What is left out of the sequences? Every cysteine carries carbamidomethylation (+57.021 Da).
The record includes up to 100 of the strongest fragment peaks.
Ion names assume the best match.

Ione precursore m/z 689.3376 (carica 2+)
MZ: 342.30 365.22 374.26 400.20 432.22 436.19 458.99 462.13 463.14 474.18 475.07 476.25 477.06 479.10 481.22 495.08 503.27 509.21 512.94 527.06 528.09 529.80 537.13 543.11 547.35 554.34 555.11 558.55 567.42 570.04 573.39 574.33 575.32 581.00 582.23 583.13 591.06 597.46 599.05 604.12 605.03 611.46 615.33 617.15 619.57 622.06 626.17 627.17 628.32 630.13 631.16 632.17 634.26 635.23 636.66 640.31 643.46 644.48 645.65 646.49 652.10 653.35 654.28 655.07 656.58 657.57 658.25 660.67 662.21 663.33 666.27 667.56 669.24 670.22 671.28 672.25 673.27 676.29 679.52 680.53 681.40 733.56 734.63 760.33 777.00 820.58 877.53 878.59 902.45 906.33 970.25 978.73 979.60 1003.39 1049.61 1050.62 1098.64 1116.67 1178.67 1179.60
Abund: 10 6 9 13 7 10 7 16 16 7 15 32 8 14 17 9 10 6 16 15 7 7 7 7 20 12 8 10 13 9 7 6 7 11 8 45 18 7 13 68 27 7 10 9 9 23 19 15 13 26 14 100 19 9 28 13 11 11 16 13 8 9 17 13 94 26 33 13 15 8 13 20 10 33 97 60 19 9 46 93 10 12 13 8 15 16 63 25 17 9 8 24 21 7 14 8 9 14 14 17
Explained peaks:
mz,ion
400.20,b4+
476.25,y4+
477.06,y4+ isotope
547.35,y5+
680.53,precursor-H2O++
733.56,y7+
760.33,b8+
820.58,y8+
877.53,y9+
878.59,y9+ isotope
902.45,b10+
978.73,y10+
1003.39,b11+
1049.61,y11+
1050.62,y11+ isotope
1098.64,b12-H2O+
1116.67,b12+
1178.67,y12+
Top hit: AQEATGSDAATISR
P(correct): 99%
PTMs: none
Precursor error: +5.4 ppm
Source protein: Hypothetical_protein_-_conserved (LINF_330037300, A0A6L0XN55)
Location: 52-65
Neutral mass: 1376.661 Da

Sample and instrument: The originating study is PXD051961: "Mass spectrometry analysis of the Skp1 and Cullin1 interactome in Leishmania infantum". In terms of species, the sample is from Leishmania infantum. Conditions of this sample: material: promastigote cells; genotype: 3xmyc-mCherry::SKP1 tagged; treatment: anti-myc pull-down, bait SKP1; extract: anti-myc immunoprecipitate, on-bead tryptic digest. The digesting enzyme was trypsin. The mass spectrometer used was LTQ Orbitrap Velos, with CID as the fragmentation method. Fragment m/z values are accurate only to about 0.5.